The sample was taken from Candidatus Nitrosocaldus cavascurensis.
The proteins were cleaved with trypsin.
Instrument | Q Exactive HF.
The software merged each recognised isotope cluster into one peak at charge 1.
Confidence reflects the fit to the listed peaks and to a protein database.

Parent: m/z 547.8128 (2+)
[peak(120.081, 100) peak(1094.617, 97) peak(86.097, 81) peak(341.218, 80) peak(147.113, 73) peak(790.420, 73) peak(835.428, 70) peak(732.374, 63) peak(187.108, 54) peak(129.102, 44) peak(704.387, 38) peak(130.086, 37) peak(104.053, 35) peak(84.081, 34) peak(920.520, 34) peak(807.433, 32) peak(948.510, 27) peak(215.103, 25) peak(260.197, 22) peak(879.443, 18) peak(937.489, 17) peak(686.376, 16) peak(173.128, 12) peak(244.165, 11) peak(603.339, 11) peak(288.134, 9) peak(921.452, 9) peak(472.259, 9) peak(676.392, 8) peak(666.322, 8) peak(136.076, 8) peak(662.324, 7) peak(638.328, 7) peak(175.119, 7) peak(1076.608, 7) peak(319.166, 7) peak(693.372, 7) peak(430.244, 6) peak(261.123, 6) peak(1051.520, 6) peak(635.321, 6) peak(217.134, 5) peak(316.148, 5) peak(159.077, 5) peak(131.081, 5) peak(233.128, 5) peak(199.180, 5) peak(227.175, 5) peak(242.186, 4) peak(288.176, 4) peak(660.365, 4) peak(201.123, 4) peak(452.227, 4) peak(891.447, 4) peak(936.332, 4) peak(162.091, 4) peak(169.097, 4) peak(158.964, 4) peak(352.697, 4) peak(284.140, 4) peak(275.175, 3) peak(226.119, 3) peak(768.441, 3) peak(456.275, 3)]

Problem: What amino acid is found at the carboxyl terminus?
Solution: Lysine, i.e. K.

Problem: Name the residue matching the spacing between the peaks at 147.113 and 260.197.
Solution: With a residue mass of 113.084, leucine or isoleucine (L/I) matches the gap of 113.084.

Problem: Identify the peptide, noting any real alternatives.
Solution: RLWFTMLK
ID confidence: firm
Not ruled out: -

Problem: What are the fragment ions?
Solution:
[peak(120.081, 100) [imm F] peak(1094.617, 97) [p] peak(86.097, 81) [imm L/I] peak(341.218, 80) [?] peak(147.113, 73) [y1] peak(790.420, 73) [?] peak(835.428, 70) [b6] peak(732.374, 63) [?] peak(187.108, 54) [?] peak(129.102, 44) [y1-H2O] peak(704.387, 38) [b5] peak(130.086, 37) [y1-NH3] peak(104.053, 35) [imm M] peak(84.081, 34) [imm K-NH3] peak(920.520, 34) [a7] peak(807.433, 32) [a6] peak(948.510, 27) [b7] peak(215.103, 25) [?] peak(260.197, 22) [y2] peak(879.443, 18) [?] peak(937.489, 17) [?] peak(686.376, 16) [b5-H2O] peak(173.128, 12) [?] peak(244.165, 11) [?] peak(603.339, 11) [b4] peak(288.134, 9) [?] peak(921.452, 9) [?] peak(472.259, 9) [?] peak(676.392, 8) [a5] peak(666.322, 8) [?] peak(136.076, 8) [?] peak(662.324, 7) [?] peak(638.328, 7) [?] peak(175.119, 7) [?] peak(1076.608, 7) [?] peak(319.166, 7) [?] peak(693.372, 7) [?] peak(430.244, 6) [?] peak(261.123, 6) [?] peak(1051.520, 6) [?] peak(635.321, 6) [?] peak(217.134, 5) [?] peak(316.148, 5) [?] peak(159.077, 5) [?] peak(131.081, 5) [?] peak(233.128, 5) [?] peak(199.180, 5) [?] peak(227.175, 5) [?] peak(242.186, 4) [y2-H2O] peak(288.176, 4) [?] peak(660.365, 4) [?] peak(201.123, 4) [?] peak(452.227, 4) [?] peak(891.447, 4) [?] peak(936.332, 4) [?] peak(162.091, 4) [?] peak(169.097, 4) [?] peak(158.964, 4) [?] peak(352.697, 4) [b5^2] peak(284.140, 4) [?] peak(275.175, 3) [?] peak(226.119, 3) [?] peak(768.441, 3) [?] peak(456.275, 3) [b3]]

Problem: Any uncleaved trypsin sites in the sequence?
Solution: Missed after R1; count 1.